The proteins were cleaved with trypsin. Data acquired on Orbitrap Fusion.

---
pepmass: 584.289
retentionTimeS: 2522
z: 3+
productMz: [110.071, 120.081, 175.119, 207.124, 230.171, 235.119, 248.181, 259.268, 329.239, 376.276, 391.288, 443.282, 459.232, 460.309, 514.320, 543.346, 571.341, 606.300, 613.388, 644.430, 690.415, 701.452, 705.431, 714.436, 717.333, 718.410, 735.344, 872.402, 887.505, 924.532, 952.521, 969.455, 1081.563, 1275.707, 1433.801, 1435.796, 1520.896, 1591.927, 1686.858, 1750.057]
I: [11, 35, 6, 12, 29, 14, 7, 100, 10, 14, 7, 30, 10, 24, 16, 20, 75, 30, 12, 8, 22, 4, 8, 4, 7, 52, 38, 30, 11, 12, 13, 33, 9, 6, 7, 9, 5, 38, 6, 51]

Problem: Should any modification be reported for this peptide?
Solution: Yes, it has a TMT 6/10/11-plex tag on the N-terminus and oxidation on M12.

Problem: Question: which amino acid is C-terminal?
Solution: R, arginine.

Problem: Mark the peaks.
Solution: 110.071 imm H, 120.081 imm F, 175.119 y1, 230.171 intact tag, 329.239 b1, 443.282 b2, 459.232 y5-CH4SO, 543.346 a3, 571.341 b3, 606.300 y6-CH4SO, 690.415 a4, 718.410 b4, 735.344 y7-CH4SO, 872.402 y8-CH4SO, 924.532 a6, 952.521 b6, 969.455 y9-CH4SO, 1081.563 b7

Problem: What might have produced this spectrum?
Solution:
* [TMT6plex]-VNQFPHEFSGGM[Oxidation]R, probability 99%

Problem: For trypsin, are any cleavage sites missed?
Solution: No site was missed.

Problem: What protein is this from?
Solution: Oligopeptide transport ATP-binding protein OppD (oppD, P24136), residues 152 to 164.